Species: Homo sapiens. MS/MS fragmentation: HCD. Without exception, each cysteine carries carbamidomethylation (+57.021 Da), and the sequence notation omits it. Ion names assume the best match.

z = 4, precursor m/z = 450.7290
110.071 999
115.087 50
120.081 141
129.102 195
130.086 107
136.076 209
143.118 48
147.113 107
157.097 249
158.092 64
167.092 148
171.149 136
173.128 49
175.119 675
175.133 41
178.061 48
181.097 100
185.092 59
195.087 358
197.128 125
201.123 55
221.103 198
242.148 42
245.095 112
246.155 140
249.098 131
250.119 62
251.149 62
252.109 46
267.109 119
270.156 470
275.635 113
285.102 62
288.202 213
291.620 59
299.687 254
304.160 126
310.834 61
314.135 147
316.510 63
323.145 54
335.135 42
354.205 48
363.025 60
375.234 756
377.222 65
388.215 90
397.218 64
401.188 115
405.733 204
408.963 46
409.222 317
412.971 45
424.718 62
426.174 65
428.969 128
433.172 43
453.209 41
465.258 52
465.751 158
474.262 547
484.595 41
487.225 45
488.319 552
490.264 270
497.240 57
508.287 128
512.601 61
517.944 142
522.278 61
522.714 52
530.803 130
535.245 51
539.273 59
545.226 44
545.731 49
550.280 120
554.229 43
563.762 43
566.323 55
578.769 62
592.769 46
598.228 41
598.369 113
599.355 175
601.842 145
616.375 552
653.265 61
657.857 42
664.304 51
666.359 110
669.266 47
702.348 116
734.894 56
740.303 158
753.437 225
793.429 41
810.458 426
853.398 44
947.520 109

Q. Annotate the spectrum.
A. 110.071 -> imm(H), 375.234 -> y_3, 175.119 -> y_1, 616.375 -> y_5, 488.319 -> y_4, 474.262 -> y_8^2, 810.458 -> y_7, 195.087 -> int HG, 490.264 -> y_13^3, 299.687 -> y_5-H2O^2, 157.097 -> a_2, 753.437 -> y_6, 288.202 -> y_2, 405.733 -> y_7^2, 599.355 -> y_5-NH3, 465.751 -> y_8-NH3^2, 740.303 -> b_7, 167.092 -> int HG-CO, 601.842 -> y_11^2, 249.098 -> int HE-H2O, 530.803 -> y_9^2, 428.969 -> y_15^4, 267.109 -> int HE, 598.369 -> y_5-H2O, 245.095 -> int PM(+15.99), 666.359 -> y_12^2, 947.520 -> y_8, 377.222 -> y_6^2, 158.092 -> y_1-NH3, 397.218 -> y_7-NH3^2, 316.510 -> y_8^3, 251.149 -> int IH, 285.102 -> int M(+15.99)H, 185.092 -> b_2, 539.273 -> y_14^3, 734.894 -> y_13^2, 201.123 -> int LS, 566.323 -> y_10^2, 323.145 -> int GHQ, 465.258 -> y_8-H2O^2, 173.128 -> int LS-CO, 354.205 -> y_9^3, 669.266 -> b_6, 592.769 -> b_11^2, 657.857 -> y_12-NH3^2, 242.148 -> int QL, 335.135 -> b_6^2, 598.228 -> b_5, 793.429 -> y_7-NH3

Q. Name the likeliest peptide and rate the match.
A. {"SPM(+15.99)HEAAIHGHQLSLR": "99%"}